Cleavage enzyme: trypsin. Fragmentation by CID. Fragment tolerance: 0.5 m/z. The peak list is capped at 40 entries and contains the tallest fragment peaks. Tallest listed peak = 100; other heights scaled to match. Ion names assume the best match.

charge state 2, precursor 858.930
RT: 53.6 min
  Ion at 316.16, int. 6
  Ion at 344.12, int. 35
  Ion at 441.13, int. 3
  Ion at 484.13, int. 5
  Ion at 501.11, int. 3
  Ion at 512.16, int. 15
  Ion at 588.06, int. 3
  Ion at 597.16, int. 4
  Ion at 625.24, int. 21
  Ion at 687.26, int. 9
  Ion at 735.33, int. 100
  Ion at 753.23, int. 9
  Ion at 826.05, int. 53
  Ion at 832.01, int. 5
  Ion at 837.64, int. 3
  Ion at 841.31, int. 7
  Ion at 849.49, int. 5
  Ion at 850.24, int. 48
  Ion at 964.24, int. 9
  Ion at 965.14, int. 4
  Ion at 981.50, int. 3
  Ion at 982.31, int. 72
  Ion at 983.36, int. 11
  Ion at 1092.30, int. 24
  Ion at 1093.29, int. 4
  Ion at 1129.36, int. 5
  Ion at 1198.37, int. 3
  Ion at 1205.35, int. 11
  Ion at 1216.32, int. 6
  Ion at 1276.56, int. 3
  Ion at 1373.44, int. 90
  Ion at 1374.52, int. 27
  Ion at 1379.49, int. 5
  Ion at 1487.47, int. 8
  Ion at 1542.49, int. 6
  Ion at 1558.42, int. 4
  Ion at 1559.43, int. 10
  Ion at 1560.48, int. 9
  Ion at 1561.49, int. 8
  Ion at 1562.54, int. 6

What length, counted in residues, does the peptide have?
It has 12 residues.

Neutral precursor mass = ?
The value is 1715.845 Da, the product of (m/z − 1.00728) and 2.

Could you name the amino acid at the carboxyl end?
Arginine, i.e. R.

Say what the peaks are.
* 316.16 = a1
* 344.12 = b1
* 441.13 = b2
* 501.11 = y3
* 512.16 = b3
* 588.06 = y4
* 597.16 = a4
* 625.24 = b4
* 687.26 = y11^2+
* 735.33 = y5 or b5-H2O
* 753.23 = b5
* 850.24 = y6
* 964.24 = y7
* 965.14 = y7 iso1
* 982.31 = b7
* 983.36 = b7 iso1
* 1092.30 = y8
* 1093.29 = y8 iso1
* 1129.36 = b8
* 1198.37 = b9-H2O
* 1205.35 = y9
* 1216.32 = b9
* 1276.56 = y10
* 1373.44 = y11
* 1374.52 = y11 iso1
* 1379.49 = b10
* 1542.49 = b11

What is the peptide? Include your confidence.
#1 (+229.16)-NPAIQNDFSYYR	secure

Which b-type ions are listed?
b1, b2, b3, b4, b5, b7, b8, b9, b10 and b11.

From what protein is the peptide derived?
CYFIP-related Rac1 interactor A (Cyria, Q8BHZ0), residues 148 to 159; number of other genes with the same peptide: 1.